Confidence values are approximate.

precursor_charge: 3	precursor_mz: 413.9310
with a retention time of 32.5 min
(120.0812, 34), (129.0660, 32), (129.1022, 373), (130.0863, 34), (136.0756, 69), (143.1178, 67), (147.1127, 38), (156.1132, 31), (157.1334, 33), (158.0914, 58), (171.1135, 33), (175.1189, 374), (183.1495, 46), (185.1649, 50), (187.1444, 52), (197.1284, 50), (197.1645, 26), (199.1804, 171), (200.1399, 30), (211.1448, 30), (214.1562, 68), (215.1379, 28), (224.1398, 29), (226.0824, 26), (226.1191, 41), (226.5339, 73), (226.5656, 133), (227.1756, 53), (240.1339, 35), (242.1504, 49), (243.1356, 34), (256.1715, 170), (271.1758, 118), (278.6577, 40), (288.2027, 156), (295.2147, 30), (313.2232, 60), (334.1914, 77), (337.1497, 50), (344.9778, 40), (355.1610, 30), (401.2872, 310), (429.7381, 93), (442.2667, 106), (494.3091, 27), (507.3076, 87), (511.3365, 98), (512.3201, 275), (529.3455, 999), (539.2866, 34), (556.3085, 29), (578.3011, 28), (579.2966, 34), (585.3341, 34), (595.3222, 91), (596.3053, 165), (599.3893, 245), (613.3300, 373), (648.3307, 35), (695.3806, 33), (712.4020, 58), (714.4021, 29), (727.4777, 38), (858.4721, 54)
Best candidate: LITGQKPLITR
Reliability: 0.30
Other candidates: LITGQKPLTIR (0.05)
Fragment ions, assuming the first: 158.0914 = y1-17, 175.1189 = y1, 199.1804 = a2, 227.1756 = b2, 507.3076 = y9^2, 599.3893 = y5, 727.4777 = y6

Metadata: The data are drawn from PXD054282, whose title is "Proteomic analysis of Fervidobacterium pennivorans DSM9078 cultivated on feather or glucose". Sample species: Fervidobacterium pennivorans DSM 9078. The sample: strain: DSM 9078; genome: CP003260. Digestion: trypsin. Source instrument: Orbitrap Exploris 480.